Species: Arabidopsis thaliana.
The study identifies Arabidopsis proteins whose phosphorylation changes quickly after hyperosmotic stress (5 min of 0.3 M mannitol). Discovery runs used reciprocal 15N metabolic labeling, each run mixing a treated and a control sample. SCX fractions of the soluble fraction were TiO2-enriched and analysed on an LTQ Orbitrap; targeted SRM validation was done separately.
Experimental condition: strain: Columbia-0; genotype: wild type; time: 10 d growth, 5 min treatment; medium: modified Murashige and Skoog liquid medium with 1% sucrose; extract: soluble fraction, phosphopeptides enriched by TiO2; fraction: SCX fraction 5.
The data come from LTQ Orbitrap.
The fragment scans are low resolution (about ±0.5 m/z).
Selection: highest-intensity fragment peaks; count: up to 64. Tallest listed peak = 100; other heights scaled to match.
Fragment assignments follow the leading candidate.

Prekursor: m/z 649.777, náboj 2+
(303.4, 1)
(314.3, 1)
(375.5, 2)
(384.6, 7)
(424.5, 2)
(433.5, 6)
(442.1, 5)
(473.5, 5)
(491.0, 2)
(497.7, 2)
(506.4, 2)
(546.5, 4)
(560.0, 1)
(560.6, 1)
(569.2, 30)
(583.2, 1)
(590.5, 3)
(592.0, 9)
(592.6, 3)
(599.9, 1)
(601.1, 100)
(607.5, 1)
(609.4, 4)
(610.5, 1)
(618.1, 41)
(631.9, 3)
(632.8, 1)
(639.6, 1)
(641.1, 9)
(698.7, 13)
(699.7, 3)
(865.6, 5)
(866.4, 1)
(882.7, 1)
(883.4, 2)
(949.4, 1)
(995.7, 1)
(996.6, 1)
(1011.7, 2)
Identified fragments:
m/z 473.5: y4
m/z 698.7: y6 +PQ
m/z 865.6: y7 +S[+79.9663]
m/z 433.5: y7++
m/z 883.4: b7
m/z 384.6: y7-H3PO4++
m/z 882.7: y8-H3PO4
m/z 442.1: y8-H3PO4++
m/z 1011.7: y9-H3PO4
m/z 546.5: y9-H2O++
m/z 601.1: precursor-H3PO4++
m/z 641.1: precursor-H2O++
m/z 699.7: y6 isotope
Sequence: [+42.0106]-M[+15.9949]EDS[+79.9663]PQGLKR
Estimated confidence: 0.99
Mods: acetylation on the N-terminus, oxidation on M1 and phosphorylation on S4; Theoretical neutral mass: 1297.5374 Da; Protein: Sister-chromatid cohesion protein 3 (SCC3, O82265); Taxon: Arabidopsis thaliana; Measured neutral mass: 1297.539 Da